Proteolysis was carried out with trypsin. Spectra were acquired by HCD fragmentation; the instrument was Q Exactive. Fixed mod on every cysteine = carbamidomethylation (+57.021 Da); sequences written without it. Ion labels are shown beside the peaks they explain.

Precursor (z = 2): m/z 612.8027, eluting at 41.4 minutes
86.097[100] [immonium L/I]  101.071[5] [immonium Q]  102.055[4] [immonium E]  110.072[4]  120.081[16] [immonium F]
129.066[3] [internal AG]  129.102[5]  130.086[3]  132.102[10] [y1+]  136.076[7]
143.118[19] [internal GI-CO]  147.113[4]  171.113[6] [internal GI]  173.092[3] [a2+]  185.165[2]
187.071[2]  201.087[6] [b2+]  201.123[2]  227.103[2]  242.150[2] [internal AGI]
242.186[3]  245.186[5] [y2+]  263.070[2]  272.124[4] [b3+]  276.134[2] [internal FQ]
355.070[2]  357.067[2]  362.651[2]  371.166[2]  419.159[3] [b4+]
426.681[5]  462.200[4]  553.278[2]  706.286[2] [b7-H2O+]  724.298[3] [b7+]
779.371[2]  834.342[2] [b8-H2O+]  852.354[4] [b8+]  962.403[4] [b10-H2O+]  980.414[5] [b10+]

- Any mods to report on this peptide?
  Yes; oxidation on M4.

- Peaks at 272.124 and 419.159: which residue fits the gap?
  The observed gap, 147.035, agrees with the residue mass of methionine (M) with oxidation, 147.035.

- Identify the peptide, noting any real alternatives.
  AEAM[+15.9949]TGFQAGIL, probability 99%

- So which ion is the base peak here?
  The ion at m/z 86.097 is immonium L/I, corresponding to the immonium ion of leucine or isoleucine.

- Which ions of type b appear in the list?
  b2, b3, b4, b7, b8 and b10.